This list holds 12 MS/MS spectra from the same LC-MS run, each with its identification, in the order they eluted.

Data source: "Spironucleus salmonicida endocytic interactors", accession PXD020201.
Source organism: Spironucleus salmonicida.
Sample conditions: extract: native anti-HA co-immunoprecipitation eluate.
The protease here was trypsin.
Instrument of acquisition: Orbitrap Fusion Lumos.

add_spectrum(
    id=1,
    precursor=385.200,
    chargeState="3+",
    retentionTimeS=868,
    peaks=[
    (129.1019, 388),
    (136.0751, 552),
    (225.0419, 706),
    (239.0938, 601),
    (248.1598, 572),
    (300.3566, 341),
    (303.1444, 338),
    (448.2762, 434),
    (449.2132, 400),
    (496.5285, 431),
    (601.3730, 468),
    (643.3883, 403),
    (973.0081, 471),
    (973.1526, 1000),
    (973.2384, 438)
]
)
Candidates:
1. YREQESLTK | probable, 90%
Formula: C49H80N14O18; Observed mass: 1152.578 Da
Labelled peaks:
m/z 248.1598: y2
m/z 136.0751: immonium Y
m/z 448.2762: y4
m/z 449.2132: b3
m/z 129.1019: y1-H2O
m/z 303.1444: b2-NH3

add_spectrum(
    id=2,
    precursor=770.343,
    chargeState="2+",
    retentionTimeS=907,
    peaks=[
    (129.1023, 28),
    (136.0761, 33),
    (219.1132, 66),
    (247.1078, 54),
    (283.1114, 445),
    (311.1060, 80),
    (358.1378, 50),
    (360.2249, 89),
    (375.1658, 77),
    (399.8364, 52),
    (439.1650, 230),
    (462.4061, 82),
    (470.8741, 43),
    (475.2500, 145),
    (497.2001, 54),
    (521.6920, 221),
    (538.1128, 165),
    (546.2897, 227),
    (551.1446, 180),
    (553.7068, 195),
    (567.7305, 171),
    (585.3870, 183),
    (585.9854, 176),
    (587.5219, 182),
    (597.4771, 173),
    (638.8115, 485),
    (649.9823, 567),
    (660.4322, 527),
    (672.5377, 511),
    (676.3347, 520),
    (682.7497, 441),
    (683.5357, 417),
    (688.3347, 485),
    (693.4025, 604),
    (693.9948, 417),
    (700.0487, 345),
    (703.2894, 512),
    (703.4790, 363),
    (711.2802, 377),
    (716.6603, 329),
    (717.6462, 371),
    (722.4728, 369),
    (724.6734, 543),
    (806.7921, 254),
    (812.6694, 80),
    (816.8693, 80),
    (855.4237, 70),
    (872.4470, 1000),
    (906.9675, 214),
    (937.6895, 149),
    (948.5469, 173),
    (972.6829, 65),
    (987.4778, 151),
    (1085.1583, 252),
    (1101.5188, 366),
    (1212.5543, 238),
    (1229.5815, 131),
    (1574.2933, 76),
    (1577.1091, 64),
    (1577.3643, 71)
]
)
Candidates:
1. M(ox)YQNDPTQADNVK | confident, 99%
Formula: C63H98N18O25S; Observed mass: 1538.671 Da
Labelled peaks:
m/z 872.4470: y8
m/z 283.1114: a2
m/z 1101.5188: y10
m/z 1212.5543: y11-NH3
m/z 439.1650: b3
m/z 546.2897: y5
m/z 987.4778: y9
m/z 475.2500: y4
m/z 1229.5815: y11
m/z 360.2249: y3
m/z 311.1060: b2
m/z 375.1658: b3-CH4SO
m/z 855.4237: y8-NH3
m/z 247.1078: b2-CH4SO
m/z 358.1378: internal-QND
m/z 136.0761: immonium Y
m/z 129.1023: y1-H2O

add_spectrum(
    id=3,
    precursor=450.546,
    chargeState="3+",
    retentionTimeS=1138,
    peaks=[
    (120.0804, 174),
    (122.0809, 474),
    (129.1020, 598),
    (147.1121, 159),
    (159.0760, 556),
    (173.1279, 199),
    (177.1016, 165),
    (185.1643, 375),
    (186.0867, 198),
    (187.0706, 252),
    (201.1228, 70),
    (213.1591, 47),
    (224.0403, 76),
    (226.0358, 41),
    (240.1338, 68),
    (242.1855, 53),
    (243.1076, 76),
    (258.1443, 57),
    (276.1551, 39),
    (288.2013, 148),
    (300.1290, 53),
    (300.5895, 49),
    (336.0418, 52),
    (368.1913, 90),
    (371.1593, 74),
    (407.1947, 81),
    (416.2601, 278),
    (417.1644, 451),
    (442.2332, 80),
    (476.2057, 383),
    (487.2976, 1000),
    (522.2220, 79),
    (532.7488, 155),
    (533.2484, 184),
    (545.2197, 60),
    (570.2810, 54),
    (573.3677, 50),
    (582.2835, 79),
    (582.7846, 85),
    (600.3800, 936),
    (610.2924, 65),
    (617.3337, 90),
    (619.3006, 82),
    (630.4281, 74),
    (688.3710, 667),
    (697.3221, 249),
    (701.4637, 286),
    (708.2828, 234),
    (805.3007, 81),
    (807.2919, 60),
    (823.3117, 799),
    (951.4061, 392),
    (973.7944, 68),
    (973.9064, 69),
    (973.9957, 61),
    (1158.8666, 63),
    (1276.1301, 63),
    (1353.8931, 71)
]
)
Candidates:
1. DAVLKDADDMEK | confident, 99%
Formula: C55H92N14O23S; Observed mass: 1348.616 Da
Labelled peaks:
m/z 823.3117: y7
m/z 129.1020: y1-H2O
m/z 159.0760: a2
m/z 951.4061: y8
m/z 476.2057: y8++
m/z 187.0706: b2
m/z 708.2828: y6
m/z 533.2484: y9++ iso1
m/z 147.1121: y1
m/z 532.7488: y9++
m/z 582.7846: y10++ iso1
m/z 805.3007: y7-H2O
m/z 407.1947: y3
m/z 582.2835: y10++
m/z 522.2220: y4
m/z 258.1443: a3
m/z 276.1551: y2

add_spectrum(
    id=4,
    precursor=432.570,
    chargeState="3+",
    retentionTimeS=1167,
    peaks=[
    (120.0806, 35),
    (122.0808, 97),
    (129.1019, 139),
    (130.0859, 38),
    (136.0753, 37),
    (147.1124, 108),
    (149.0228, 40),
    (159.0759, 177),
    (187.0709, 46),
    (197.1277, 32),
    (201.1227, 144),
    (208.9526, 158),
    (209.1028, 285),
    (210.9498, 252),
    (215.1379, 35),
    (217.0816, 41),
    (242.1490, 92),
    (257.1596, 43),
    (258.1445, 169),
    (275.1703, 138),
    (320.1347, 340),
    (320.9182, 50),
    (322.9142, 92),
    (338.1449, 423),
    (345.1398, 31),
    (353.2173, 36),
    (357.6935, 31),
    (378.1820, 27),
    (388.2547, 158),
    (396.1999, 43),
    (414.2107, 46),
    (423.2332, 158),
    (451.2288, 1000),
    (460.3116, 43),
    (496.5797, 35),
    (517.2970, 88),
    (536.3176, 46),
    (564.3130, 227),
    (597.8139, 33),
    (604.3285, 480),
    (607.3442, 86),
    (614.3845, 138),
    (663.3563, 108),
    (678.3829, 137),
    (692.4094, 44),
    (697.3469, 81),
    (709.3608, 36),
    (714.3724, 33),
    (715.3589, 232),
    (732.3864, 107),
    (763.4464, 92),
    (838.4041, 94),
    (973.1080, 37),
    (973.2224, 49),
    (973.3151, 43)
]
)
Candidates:
1. HAEILQSEIQK | confident, 99%
Formula: C56H94N16O19; Observed mass: 1294.688 Da
Labelled peaks:
m/z 451.2288: b4
m/z 604.3285: y5
m/z 338.1449: b3
m/z 320.1347: b3-H2O
m/z 209.1028: b2
m/z 715.3589: y6-NH3
m/z 564.3130: b5
m/z 258.1445: y2-NH3
m/z 423.2332: a4
m/z 388.2547: y3
m/z 129.1019: y1-H2O
m/z 275.1703: y2
m/z 147.1124: y1
m/z 732.3864: y6
m/z 242.1490: internal-LQ
m/z 517.2970: y4
m/z 536.3176: a5
m/z 257.1596: y2-H2O
m/z 217.0816: internal-SE
m/z 130.0859: y1-NH3
m/z 714.3724: y6-H2O
m/z 357.6935: y6-H2O++
m/z 345.1398: internal-QSE

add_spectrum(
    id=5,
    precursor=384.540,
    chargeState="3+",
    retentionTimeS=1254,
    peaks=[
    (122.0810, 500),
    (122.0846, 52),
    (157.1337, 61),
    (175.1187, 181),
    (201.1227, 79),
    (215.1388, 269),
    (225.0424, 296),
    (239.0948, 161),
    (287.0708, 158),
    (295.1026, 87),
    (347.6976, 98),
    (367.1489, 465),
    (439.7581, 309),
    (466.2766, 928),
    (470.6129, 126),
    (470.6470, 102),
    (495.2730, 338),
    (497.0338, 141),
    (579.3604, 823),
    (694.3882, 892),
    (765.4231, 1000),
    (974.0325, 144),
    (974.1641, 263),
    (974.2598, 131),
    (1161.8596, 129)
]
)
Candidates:
1. GSELADIYKR | confident, 99%
Formula: C50H82N14O17; Observed mass: 1150.598 Da
Labelled peaks:
m/z 765.4231: y6
m/z 466.2766: y3
m/z 694.3882: y5
m/z 579.3604: y4
m/z 495.2730: y8-H2O++
m/z 439.7581: y7++
m/z 175.1187: y1
m/z 347.6976: y5++

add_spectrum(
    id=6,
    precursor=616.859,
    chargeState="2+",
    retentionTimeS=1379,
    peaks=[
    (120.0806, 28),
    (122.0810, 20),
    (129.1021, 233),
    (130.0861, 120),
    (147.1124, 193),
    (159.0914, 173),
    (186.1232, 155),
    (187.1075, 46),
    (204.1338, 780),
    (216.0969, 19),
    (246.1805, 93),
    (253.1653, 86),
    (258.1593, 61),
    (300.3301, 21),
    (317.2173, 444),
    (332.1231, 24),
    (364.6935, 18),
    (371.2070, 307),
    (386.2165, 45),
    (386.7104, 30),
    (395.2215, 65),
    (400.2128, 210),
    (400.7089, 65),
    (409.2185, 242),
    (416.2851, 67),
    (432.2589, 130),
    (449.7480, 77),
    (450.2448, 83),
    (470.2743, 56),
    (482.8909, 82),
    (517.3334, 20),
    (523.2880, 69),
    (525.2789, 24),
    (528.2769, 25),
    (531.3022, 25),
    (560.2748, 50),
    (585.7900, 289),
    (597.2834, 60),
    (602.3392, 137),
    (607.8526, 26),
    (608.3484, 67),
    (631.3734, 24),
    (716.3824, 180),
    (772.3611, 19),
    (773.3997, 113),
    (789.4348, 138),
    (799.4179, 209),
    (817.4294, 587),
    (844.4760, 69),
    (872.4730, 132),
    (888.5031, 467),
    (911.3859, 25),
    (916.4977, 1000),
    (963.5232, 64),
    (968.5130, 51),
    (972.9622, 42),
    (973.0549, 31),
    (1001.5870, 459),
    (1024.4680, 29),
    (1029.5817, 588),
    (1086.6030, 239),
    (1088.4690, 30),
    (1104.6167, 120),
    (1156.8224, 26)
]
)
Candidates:
1. LRNFANTVIGK | confident, 99%
Formula: C55H93N17O15; Observed mass: 1231.703 Da
Labelled peaks:
m/z 916.4977: b8
m/z 204.1338: y2
m/z 1029.5817: b9
m/z 817.4294: b7
m/z 888.5031: a8
m/z 1001.5870: a9
m/z 317.2173: y3
m/z 409.2185: b7++
m/z 1086.6030: b10
m/z 129.1021: y1-H2O
m/z 400.2128: b7-H2O++
m/z 799.4179: b7-H2O
m/z 147.1124: y1
m/z 716.3824: b6
m/z 186.1232: y2-H2O
m/z 789.4348: a7
m/z 602.3392: b5
m/z 130.0861: y1-NH3
m/z 253.1653: b2-NH3
m/z 449.7480: b8-H2O++
m/z 608.3484: precursor-NH3++
m/z 416.2851: y4
m/z 400.7089: b7-NH3++
m/z 963.5232: y9
m/z 187.1075: y2-NH3
m/z 120.0806: immonium F
m/z 607.8526: precursor-H2O++
m/z 531.3022: b4
m/z 631.3734: y6
m/z 517.3334: y5
m/z 216.0969: internal-NT

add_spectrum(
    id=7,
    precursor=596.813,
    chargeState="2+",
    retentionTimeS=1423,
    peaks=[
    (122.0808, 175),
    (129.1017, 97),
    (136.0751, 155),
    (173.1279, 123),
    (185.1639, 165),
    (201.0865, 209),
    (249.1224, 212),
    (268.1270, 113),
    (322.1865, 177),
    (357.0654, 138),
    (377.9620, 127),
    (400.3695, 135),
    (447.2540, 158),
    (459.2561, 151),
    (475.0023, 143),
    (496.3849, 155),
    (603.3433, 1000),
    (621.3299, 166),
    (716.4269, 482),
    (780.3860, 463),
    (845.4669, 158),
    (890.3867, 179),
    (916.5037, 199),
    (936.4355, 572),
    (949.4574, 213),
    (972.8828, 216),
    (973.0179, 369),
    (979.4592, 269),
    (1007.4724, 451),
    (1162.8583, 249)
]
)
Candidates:
1. EFAELGVAQTK | confident, 99%
Formula: C53H85N13O18; Observed mass: 1191.611 Da
Labelled peaks:
m/z 603.3433: y6
m/z 716.4269: y7
m/z 249.1224: a2
m/z 916.5037: y9
m/z 845.4669: y8
m/z 447.2540: y4
m/z 129.1017: y1-H2O

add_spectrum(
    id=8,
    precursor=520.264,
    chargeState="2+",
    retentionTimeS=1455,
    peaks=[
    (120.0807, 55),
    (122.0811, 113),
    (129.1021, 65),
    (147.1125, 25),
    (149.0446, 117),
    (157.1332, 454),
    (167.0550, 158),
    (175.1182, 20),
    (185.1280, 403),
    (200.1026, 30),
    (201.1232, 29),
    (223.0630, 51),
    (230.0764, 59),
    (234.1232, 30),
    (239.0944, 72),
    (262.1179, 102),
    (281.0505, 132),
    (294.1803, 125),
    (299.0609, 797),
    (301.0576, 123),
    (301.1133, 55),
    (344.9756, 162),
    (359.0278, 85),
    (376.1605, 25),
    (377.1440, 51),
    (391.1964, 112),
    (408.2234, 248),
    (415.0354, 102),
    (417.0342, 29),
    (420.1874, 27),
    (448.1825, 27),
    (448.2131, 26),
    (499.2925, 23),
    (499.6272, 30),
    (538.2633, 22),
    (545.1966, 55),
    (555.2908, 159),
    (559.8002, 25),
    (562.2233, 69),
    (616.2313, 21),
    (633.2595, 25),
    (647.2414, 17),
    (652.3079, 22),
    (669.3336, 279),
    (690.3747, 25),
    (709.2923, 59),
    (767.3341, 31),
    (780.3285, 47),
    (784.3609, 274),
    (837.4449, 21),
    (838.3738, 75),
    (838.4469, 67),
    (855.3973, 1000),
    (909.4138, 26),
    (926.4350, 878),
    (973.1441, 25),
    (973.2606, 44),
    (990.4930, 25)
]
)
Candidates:
1. IAADNFNFK | confident, 99%
Formula: C48H70N12O14; Observed mass: 1038.513 Da
Labelled peaks:
m/z 855.3973: y7
m/z 926.4350: y8
m/z 157.1332: a2
m/z 185.1280: b2
m/z 669.3336: y5
m/z 784.3609: y6
m/z 408.2234: y3
m/z 555.2908: y4
m/z 294.1803: y2
m/z 391.1964: y3-NH3
m/z 262.1179: internal-NF
m/z 838.3738: y7-NH3
m/z 129.1021: y1-H2O
m/z 230.0764: internal-DN
m/z 301.1133: internal-ADN
m/z 120.0807: immonium F
m/z 377.1440: internal-DNF
m/z 767.3341: y6-NH3
m/z 234.1232: internal-NF-CO
m/z 448.1825: internal-ADNF
m/z 909.4138: y8-NH3
m/z 376.1605: internal-NFN
m/z 147.1125: y1
m/z 538.2633: y4-NH3
m/z 652.3079: y5-NH3

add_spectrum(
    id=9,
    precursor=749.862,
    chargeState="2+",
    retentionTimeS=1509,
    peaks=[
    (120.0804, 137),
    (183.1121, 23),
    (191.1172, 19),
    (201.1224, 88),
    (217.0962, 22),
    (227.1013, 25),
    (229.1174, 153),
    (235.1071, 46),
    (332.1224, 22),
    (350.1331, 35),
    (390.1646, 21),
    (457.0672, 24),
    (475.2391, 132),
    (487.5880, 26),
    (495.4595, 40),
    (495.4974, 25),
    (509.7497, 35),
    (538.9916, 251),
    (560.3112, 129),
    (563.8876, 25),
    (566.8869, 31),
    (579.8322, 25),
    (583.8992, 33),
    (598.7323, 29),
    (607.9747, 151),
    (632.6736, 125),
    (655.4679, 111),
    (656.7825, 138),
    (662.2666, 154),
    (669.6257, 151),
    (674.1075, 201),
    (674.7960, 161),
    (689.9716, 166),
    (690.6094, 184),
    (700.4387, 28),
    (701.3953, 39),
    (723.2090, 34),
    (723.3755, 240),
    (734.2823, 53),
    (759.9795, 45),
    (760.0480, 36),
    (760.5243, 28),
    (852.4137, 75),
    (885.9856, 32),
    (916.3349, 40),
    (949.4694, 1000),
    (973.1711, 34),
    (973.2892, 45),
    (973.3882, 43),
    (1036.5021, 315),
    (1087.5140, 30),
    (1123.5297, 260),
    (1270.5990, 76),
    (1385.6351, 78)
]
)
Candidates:
1. IDFSSPEYGSQLR | confident, 99%
Formula: C66H99N17O23; Observed mass: 1497.709 Da
Labelled peaks:
m/z 949.4694: y8
m/z 1036.5021: y9
m/z 1123.5297: y10
m/z 723.3755: y6
m/z 229.1174: b2
m/z 120.0804: immonium F
m/z 475.2391: y8++
m/z 560.3112: y5
m/z 201.1224: a2
m/z 1385.6351: y12
m/z 1270.5990: y11
m/z 852.4137: y7
m/z 235.1071: internal-FS
m/z 350.1331: internal-DFS
m/z 509.7497: y9-H2O++
m/z 227.1013: internal-PE
m/z 217.0962: internal-FS-H2O
m/z 332.1224: internal-DFS-H2O
m/z 390.1646: internal-PEY

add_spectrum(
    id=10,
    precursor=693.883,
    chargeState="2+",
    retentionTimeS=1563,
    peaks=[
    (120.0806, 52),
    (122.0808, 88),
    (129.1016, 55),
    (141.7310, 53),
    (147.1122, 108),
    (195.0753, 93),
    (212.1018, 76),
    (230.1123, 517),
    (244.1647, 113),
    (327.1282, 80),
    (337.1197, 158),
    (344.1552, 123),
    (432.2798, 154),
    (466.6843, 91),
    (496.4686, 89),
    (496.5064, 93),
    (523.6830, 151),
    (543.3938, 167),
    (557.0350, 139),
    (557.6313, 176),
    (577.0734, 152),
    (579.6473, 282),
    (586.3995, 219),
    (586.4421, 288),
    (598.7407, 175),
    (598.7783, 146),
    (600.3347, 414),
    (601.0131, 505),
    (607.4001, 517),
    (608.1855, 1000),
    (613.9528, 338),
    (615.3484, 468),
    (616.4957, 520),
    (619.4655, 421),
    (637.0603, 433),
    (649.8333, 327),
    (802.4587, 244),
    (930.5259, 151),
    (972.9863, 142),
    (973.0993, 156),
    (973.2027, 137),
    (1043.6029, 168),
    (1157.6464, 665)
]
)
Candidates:
1. TQNLQQEIATLK | confident, 99%
Formula: C59H103N17O21; Observed mass: 1385.751 Da
Labelled peaks:
m/z 1157.6464: y10
m/z 230.1123: b2
m/z 802.4587: y7
m/z 1043.6029: y9
m/z 432.2798: y4
m/z 930.5259: y8
m/z 344.1552: b3
m/z 147.1122: y1
m/z 327.1282: b3-NH3
m/z 212.1018: b2-H2O
m/z 129.1016: y1-H2O

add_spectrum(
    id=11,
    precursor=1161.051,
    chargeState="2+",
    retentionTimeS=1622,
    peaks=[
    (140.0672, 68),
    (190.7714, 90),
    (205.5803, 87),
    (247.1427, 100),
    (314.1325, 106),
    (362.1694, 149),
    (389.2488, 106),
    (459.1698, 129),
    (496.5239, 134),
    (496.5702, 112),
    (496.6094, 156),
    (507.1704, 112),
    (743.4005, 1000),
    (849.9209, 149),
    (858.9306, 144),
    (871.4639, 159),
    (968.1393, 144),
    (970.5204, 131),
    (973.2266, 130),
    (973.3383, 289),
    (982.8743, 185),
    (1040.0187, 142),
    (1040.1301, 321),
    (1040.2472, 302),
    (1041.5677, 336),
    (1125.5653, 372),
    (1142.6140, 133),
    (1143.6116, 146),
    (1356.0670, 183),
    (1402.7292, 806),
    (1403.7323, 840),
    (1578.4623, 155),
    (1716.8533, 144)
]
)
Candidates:
1. VFDDEPDTPYTAVQPQELTR | probable, 90%
Formula: C102H153N25O37; Observed mass: 2320.087 Da
Labelled peaks:
m/z 743.4005: y6
m/z 1403.7323: y12 iso1
m/z 1402.7292: y12
m/z 1041.5677: y9
m/z 871.4639: y7
m/z 362.1694: b3
m/z 849.9209: y15-NH3++
m/z 1143.6116: y10 iso1
m/z 1142.6140: y10
m/z 970.5204: y8
m/z 507.1704: internal-FDDE
m/z 314.1325: internal-PDT
m/z 389.2488: y3
m/z 247.1427: b2

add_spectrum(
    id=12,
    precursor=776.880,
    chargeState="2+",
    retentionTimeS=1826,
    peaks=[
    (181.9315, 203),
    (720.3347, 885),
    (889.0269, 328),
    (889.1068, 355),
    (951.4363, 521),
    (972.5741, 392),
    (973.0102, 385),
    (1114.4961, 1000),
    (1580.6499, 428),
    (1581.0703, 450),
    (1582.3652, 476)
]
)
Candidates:
1. IPDIYDFNDAIEK | probable, 90%
Formula: C71H105N15O24; Observed mass: 1551.745 Da
Labelled peaks:
m/z 1114.4961: y9
m/z 720.3347: y12++
m/z 951.4363: y8